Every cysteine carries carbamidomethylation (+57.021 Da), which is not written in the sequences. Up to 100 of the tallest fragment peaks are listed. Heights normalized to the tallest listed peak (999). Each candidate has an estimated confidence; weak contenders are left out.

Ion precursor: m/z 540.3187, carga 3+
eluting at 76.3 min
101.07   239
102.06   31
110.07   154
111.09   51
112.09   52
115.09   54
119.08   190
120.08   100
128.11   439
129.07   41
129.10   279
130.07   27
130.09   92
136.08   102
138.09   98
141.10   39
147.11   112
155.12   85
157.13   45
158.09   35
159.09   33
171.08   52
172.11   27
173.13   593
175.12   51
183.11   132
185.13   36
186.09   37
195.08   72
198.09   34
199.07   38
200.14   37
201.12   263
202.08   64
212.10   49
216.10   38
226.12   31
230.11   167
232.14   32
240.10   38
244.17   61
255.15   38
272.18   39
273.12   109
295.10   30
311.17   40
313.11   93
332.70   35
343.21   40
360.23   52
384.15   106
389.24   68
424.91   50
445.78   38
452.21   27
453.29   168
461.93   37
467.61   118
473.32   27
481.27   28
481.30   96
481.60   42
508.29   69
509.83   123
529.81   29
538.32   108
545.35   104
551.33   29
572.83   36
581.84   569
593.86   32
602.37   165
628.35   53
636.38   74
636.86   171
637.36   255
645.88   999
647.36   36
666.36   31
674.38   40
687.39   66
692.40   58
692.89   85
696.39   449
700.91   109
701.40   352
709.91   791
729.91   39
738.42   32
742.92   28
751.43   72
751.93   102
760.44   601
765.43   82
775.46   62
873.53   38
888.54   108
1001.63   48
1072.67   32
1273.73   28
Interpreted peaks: 147.11 [y1] | 360.23 [y3] | 473.32 [y4] | 636.38 [y5] | 453.29 [y7²⁺] | 509.83 [y8²⁺] | 545.35 [y9²⁺] | 602.37 [y10²⁺] | 709.91 [y12²⁺] | 760.44 [y13²⁺] | 201.12 [b2] | 129.10 [y1-H2O] | 130.09 [y1-NH3] | 343.21 [y3-NH3] | 172.11 [y3-NH3²⁺] | 775.46 [y6-NH3] | 888.54 [y7-NH3] | 1001.63 [y8-NH3] | 1072.67 [y9-NH3] | 593.86 [y10-NH3²⁺] | 1273.73 [y11-NH3] | 700.91 [y12-H2O²⁺] | 701.40 [y12-NH3²⁺] | 751.43 [y13-H2O²⁺] | 751.93 [y13-NH3²⁺] | 183.11 [b2-H2O] | 311.17 [b3-H2O] | 173.13 [a2] | 157.13 [AI-CO internal] | 158.09 [NA-CO internal] | 185.13 [AI internal] | 186.09 [NA internal] | 198.09 [QS-H2O internal] | 202.08 [SN internal] | 212.10 [TQ-H2O internal] | 216.10 [QS internal] | 230.11 [TQ internal] | 273.12 [SNA internal] | 101.07 [imm(Q)] | 112.09 [imm(R-NH3)] | 136.08 [imm(Y)]
Peptide matches:
1) VTQSNAILRYLGRK - 99%
PTMs: none
Calculated monoisotopic mass: 1617.9315 Da
Precursor mass error: +1.7 ppm
Intensity explained: 49%
Cleavages seen: 10 of 13
Measured neutral mass: 1617.934 Da
Order not shown by the fragments: Q3-S4, L8-R9, G12-R13

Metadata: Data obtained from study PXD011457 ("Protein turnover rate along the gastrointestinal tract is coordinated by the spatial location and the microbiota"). Species sampled: Mus musculus. Sample details: fraction: SAX fraction pH 11. The protein sample was treated with trypsin for digestion. Tandem mass spectra were obtained by HCD.